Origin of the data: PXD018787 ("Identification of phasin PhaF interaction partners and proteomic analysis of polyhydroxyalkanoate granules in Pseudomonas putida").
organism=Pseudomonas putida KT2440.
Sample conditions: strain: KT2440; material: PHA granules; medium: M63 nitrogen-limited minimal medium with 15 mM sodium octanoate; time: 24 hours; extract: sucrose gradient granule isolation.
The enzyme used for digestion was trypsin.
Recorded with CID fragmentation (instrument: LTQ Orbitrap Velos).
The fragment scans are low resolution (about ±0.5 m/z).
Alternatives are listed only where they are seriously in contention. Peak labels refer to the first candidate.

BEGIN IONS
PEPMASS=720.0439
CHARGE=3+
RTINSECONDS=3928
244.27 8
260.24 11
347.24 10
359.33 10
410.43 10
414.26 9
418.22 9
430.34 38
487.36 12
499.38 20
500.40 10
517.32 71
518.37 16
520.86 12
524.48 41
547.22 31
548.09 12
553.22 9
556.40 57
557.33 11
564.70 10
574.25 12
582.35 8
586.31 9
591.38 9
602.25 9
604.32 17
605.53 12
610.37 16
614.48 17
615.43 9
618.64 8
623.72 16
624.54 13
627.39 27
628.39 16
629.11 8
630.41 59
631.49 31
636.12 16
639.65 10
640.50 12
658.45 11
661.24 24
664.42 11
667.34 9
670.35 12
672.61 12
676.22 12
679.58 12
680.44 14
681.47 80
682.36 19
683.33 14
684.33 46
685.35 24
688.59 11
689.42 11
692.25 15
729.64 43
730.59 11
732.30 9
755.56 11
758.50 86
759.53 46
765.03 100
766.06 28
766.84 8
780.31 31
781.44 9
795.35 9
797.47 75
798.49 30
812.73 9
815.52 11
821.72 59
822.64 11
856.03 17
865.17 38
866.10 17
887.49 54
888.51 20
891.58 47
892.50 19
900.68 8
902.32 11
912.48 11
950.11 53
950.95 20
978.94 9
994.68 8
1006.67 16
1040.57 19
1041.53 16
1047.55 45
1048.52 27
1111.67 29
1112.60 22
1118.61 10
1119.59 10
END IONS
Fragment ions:
mz,ion
260.24,y2
359.33,y3
430.34,y4
499.38,b5 or y5-H2O
517.32,y5
518.37,y5 13C
520.86,b10++
524.48,y10++
556.40,b11++
610.37,b6-NH3
627.39,b6
630.41,y6
631.49,y6 13C
681.47,y13++
729.64,b14++
758.50,y8
759.53,y8 13C
765.03,b15++
797.47,b8
798.49,b8 13C
821.72,b16++
865.17,b17++
887.49,y9
888.51,y9 13C
891.58,b18-H2O++
900.68,b18++
912.48,b9
950.11,b19++
994.68,y20++
1006.67,b20++
1040.57,b10
1041.53,b10 13C
1047.55,y10
1048.52,y10 13C
1111.67,b11
1112.60,b11 13C
1118.61,y11
ID: [+57.0215]-LGTVAQAVDQAC[+57.0215]EGAISAVLK
Match probability: 40%
Runners-up: nothing close
Neutral mass: 2157.110 Da